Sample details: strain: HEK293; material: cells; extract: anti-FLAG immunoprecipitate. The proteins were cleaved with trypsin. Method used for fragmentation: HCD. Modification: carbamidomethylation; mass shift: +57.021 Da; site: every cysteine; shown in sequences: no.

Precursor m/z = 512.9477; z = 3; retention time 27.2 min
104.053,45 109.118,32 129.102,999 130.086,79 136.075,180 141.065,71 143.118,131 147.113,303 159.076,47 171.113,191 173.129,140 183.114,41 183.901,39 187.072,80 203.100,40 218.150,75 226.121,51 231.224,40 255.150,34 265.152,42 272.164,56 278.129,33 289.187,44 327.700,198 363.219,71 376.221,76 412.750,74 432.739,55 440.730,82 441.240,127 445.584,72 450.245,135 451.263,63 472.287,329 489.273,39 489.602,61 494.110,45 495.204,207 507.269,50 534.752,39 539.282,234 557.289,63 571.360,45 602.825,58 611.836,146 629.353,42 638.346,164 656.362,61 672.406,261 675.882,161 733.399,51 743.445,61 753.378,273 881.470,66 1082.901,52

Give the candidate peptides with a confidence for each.
- ADKELVKDVYSAAK	99%

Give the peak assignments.
y1 +K	147.113
y2 +A	218.150
y3 +A	289.187
y4 +S	376.221
y5 +Y	539.282
y6 +V	638.346
y7 +D	753.378
y8 +K	881.470
y8^2	441.240
y11^2 +ELV	611.836
y12^2 +K	675.882
y13^2 +D	733.399
b2 +AD	187.072
b5 +KEL	557.289
b6 +V	656.362
b8^2 +KD	450.245
y1-H2O	129.102
y1-NH3	130.086
y3-NH3	272.164
a2	159.076
precursor-NH3^3	507.269
imm(Y)	136.075

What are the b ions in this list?
b2, b5, b6 and b8.

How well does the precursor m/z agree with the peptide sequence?
We calculate m/z 512.9471, so the error is +1.1 ppm.

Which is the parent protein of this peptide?
Influenza virus NS1A-binding protein (IVNS1ABP, Q9Y6Y0), residues 97 to 110.

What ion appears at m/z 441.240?
m/z 441.240 represents y8^2, namely the last 8 residues (KDVYSAAK), charge 2+.